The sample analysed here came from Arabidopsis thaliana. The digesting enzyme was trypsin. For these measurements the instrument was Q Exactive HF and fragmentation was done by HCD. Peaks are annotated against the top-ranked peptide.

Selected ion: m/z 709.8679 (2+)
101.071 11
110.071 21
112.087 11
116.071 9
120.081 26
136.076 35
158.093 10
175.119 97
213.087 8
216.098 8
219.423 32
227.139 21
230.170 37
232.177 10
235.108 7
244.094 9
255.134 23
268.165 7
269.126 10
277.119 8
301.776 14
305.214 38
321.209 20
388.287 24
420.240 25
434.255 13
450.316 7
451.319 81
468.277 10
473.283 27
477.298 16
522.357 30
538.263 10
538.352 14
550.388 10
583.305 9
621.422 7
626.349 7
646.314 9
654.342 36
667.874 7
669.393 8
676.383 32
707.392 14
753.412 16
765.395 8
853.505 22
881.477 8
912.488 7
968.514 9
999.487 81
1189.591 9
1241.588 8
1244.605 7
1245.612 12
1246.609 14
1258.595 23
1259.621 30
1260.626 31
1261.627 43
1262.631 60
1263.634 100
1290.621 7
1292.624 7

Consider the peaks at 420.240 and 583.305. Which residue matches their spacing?
The gap is 163.065, which matches tyrosine (Y), residue mass 163.063.

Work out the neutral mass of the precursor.
A neutral mass of 1417.721 Da follows from (m/z − 1.00728) × 2.

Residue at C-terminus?
R = arginine.

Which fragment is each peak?
imm. Q (101.071), imm. R-NH3 (112.087), imm. F (120.081), imm. Y (136.076), y(1)-NH3 (158.093), y(1) (175.119), tag ion (305.214), b(1) (420.240), y(4) (538.263), b(2) (583.305), a(3) (626.349), b(3) (654.342), b(4) (753.412), y(6) (765.395), b(5) (881.477), b(6) (968.514), y(8) (999.487), b(8) (1244.605)

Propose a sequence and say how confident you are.
#1 (tmtpro)-DYAVQSFER	high, 99%

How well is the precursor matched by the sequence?
Theoretical m/z 709.8654; mass error +3.5 ppm.

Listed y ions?
y1, y4, y6 and y8.

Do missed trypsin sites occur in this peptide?
None were missed.